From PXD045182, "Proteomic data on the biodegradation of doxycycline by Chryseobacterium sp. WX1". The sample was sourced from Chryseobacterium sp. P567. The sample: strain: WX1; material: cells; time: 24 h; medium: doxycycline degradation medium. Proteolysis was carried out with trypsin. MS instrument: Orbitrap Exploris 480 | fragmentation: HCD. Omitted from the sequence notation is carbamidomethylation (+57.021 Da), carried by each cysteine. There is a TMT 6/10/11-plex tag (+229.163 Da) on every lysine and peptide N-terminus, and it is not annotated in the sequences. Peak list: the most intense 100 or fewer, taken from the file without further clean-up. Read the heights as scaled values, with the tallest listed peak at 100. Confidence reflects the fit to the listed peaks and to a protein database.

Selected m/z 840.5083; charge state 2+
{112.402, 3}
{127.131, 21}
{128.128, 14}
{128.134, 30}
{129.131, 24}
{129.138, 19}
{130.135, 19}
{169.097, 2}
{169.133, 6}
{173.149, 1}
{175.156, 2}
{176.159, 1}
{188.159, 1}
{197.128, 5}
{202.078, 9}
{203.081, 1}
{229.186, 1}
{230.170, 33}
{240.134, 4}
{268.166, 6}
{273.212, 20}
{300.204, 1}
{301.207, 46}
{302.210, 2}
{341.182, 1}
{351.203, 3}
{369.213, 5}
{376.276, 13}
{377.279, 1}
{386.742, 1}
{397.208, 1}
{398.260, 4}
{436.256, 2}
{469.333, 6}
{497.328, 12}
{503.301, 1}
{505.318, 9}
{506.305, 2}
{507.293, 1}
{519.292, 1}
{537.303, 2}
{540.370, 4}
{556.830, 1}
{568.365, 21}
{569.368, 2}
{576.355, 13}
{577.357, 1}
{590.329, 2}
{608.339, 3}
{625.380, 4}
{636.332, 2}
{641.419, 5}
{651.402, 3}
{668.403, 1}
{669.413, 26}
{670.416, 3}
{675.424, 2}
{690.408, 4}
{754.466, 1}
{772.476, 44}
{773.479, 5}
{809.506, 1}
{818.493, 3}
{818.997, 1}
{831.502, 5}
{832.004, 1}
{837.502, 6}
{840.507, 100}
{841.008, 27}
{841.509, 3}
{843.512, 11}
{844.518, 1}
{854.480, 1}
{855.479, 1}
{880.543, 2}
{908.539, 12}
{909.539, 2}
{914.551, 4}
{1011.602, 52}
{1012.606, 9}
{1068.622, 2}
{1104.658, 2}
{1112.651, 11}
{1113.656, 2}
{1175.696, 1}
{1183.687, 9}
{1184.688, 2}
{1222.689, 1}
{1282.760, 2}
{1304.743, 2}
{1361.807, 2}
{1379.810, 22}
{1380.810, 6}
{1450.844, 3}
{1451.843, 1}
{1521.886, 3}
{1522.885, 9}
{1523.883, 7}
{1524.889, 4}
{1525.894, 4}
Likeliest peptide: APVATPAAPVAEK (0.70)
What each peak is:
840.507 precursor²⁺
1011.602 y8
301.207 b1
772.476 y5
230.170 cleaved tag
128.134 reporter ion
841.008 precursor²⁺ 13C
669.413 b5
129.131 reporter ion
1379.810 y12
127.131 reporter ion
568.365 b4
273.212 a1
129.138 reporter ion
130.135 reporter ion
128.128 reporter ion
576.355 y3
376.276 y1
908.539 b8
497.328 b3
1112.651 y9
843.512 y6
1183.687 y10
505.318 y2
1012.606 y8 13C
268.166 internal-PVA
169.133 internal-PV-CO
837.502 b7
469.333 a3
1380.810 y12 13C
831.502 precursor-H2O²⁺
369.213 internal-PVAT
773.479 y5 13C
641.419 a5
197.128 internal-PV
690.408 y12²⁺
914.551 y7
540.370 a4
398.260 b2
240.134 internal-PAA
670.416 b5 13C
841.509 precursor²⁺ 13C2
651.402 b5-H2O
880.543 a8
1104.658 b10
1304.743 b12
1113.656 y9 13C
1184.688 y10 13C
169.097 internal-PA
506.305 y8²⁺
1282.760 y11
675.424 y4
436.256 internal-PAAPV
569.368 b4 13C
537.303 internal-PVATPA
909.539 b8 13C
1361.807 y12-H2O
302.210 b1 13C
809.506 a7
341.182 internal-ATPA
507.293 internal-PAAPVA
844.518 y6 13C
1175.696 b11
397.208 internal-PVAE
577.357 y3 13C
556.830 y9²⁺
754.466 y5-H2O
832.004 precursor-H2O²⁺ 13C
377.279 y1 13C